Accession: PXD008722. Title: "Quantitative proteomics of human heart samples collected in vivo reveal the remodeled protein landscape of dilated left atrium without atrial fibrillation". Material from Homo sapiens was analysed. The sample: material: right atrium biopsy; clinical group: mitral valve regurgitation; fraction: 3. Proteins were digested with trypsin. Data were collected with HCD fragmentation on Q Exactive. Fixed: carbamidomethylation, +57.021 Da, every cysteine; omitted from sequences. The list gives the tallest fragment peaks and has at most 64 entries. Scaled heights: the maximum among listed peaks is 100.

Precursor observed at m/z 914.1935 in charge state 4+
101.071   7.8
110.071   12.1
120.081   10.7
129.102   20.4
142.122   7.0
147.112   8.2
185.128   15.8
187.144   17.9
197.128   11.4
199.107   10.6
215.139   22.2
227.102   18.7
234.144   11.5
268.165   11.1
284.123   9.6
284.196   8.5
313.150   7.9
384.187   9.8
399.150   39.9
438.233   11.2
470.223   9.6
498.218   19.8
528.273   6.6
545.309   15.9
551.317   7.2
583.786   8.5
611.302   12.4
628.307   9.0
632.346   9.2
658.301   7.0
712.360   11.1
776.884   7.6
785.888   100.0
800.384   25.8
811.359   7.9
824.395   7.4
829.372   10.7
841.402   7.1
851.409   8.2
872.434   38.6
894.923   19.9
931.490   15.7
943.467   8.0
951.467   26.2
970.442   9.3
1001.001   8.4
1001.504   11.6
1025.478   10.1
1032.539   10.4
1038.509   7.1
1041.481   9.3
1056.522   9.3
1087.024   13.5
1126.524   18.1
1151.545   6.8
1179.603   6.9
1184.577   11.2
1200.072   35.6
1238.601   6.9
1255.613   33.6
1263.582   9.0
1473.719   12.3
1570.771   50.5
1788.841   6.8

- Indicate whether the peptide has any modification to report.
  No modification to report.

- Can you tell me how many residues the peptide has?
  Peptide length = 34 residues.

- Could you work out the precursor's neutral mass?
  3652.745 Da, found by subtracting 1.00728 from the m/z and multiplying the difference by 4.

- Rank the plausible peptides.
  #1 LTAEEKEAPSQAPEGDVISMPPLHTSEEELGFSK (confidence 99%)

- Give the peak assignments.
  y1	147.112
y2	234.144
y4	438.233
y5	551.317
y9	1025.478
y10	1126.524
y11	1263.582
y13	1473.719
y14	1570.771
y14(2+)	785.888
y15(2+)	851.409
y16	1788.841
y16(2+)	894.923
y17(2+)	951.467
y18(2+)	1001.001
y20(2+)	1087.024
y21(2+)	1151.545
y22(2+)	1200.072
y22(3+)	800.384
b2	215.139
b8	872.434
b10	1056.522
b11	1184.577
b12	1255.613
b12(2+)	628.307
y1-18	129.102
y14-18(2+)	776.884
b2-18	197.128
b3-18	268.165
b10-18	1038.509
b11-18(2+)	583.786
a2	187.144
PE-28 internal	199.107
PE internal	227.102
PEG internal	284.123
PSQ internal	313.150
APSQ internal	384.187
PEGD internal	399.150
PEGDV internal	498.218
PEGDVI internal	611.302
imm Q	101.071
imm H	110.071
imm F	120.081
y18(2+) 13C	1001.504

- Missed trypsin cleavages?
  Uncut after K6; total 1.

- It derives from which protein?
  CMRF35-like molecule 9 (CD300LG, Q6UXG3), residues 295 to 328.

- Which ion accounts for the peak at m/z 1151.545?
  It is y21(2+) at m/z 1151.545: the last 21 residues (EGDVISMPPLHTSEEELGFSK), charge 2+.